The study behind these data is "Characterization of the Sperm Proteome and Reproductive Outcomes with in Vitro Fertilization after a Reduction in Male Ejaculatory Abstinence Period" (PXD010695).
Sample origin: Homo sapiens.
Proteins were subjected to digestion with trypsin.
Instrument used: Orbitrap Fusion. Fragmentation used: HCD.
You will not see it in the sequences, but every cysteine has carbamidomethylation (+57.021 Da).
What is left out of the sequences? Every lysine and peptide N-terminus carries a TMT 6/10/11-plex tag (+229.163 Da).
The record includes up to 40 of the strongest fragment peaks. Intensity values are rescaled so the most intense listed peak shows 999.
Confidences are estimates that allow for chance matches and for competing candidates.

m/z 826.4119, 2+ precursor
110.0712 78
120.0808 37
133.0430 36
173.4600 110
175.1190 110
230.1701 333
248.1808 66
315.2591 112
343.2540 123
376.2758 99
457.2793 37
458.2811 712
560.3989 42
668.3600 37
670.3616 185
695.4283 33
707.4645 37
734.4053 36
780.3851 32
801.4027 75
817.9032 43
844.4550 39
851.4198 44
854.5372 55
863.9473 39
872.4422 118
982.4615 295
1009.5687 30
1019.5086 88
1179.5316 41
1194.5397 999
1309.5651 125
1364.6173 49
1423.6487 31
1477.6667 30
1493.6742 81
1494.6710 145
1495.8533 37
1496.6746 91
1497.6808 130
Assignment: LDPDMAFCANIR
Probability: 99%
Formula: C68[13C]4H115N18[15N]O21S2 | Intensity explained: 73% | Cleavages seen: 9 of 11 | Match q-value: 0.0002 | Observed mass: 1650.809 Da | Residues the ladder does not order: P3-D4, A9-N10
Assignments: 120.0808: immonium F; 133.0430: immonium C(cam); 175.1190: y1; 230.1701: whole tag; 315.2591: a1; 343.2540: b1; 458.2811: b2; 670.3616: b4; 780.3851: y6; 801.4027: b5; 817.9032: parent-NH3^2; 851.4198: y7; 872.4422: b6; 982.4615: y8; 1019.5086: b7; 1179.5316: b8; 1194.5397: y10; 1309.5651: y11; 1364.6173: b10